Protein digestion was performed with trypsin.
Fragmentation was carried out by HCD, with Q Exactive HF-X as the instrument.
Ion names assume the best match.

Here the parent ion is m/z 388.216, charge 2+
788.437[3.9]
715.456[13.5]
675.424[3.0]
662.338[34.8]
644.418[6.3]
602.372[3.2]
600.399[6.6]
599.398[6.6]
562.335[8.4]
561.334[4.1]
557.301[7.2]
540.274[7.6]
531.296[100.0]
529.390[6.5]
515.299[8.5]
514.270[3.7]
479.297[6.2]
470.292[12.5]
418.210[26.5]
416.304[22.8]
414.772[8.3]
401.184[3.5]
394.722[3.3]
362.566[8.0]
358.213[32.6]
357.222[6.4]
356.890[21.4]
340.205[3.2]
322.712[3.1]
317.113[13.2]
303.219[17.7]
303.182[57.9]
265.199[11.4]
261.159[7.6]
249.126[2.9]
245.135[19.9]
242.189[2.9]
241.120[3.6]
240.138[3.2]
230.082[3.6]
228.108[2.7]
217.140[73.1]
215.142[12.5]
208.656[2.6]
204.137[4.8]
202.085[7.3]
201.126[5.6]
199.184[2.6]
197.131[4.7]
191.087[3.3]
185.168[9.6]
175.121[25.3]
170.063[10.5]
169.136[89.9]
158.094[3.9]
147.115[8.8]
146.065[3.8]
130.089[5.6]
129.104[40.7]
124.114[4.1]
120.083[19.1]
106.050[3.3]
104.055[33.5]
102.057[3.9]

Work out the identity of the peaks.
y1 = 175.12, y3 = 303.18, y4 = 418.21, y5 = 531.30, y6 = 662.34, b2 = 245.14, y1-NH3 = 158.09, y4-NH3 = 401.18, y5-NH3 = 514.27, a2 = 217.14, imm. M = 104.06

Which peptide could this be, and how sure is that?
{"LMLDGAR": "very strong"}

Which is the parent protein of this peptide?
Lipid II isoglutaminyl synthase (glutamine-hydrolyzing) subunit MurT (murT, A0A1D2LSK5, Brochothrix thermosphacta), residues 152 to 158.

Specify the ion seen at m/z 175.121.
The annotation at m/z 175.121 is y1, which stands for the last residue (R), charge 1+.